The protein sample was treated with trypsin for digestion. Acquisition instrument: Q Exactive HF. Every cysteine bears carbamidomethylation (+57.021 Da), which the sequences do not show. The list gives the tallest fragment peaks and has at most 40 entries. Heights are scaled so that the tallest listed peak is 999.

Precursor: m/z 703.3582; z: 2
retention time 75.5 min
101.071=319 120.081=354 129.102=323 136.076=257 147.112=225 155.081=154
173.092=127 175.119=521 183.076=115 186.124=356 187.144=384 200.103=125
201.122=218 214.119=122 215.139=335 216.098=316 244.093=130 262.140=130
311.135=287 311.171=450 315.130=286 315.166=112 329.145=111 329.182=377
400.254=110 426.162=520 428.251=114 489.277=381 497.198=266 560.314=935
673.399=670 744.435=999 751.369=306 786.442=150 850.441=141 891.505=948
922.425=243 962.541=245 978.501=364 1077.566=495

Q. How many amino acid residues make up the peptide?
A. 13 amino acid residues.

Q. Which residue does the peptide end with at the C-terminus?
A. Arginine (R)

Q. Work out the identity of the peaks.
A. y1 at 175.12 | y4 at 489.28 | y5 at 560.31 | y6 at 673.40 | y7 at 744.44 | y8 at 891.51 | y9 at 962.54 | y10 at 1077.57 | b3 at 329.15 | b2-H2O at 183.08 | b3-H2O at 311.14 | b4-H2O at 426.16 | b5-H2O at 497.20 | a2 at 173.09 | internal-AQ at 200.10 | internal-QD-CO at 216.10 | internal-QD at 244.09 | internal-AQD at 315.13 | internal-SVQ at 315.17 | immonium Q at 101.07 | immonium F at 120.08

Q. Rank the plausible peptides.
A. EAQDAFAIASVQR (0.99)

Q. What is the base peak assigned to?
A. The signal at m/z 744.435 is annotated y7: the last 7 residues (AIASVQR), charge 1+.

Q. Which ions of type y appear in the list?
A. y1, y4, y5, y6, y7, y8, y9 and y10.

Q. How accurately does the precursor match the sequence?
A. The theoretical value, m/z 703.3571, yields a relative error of +1.5 ppm.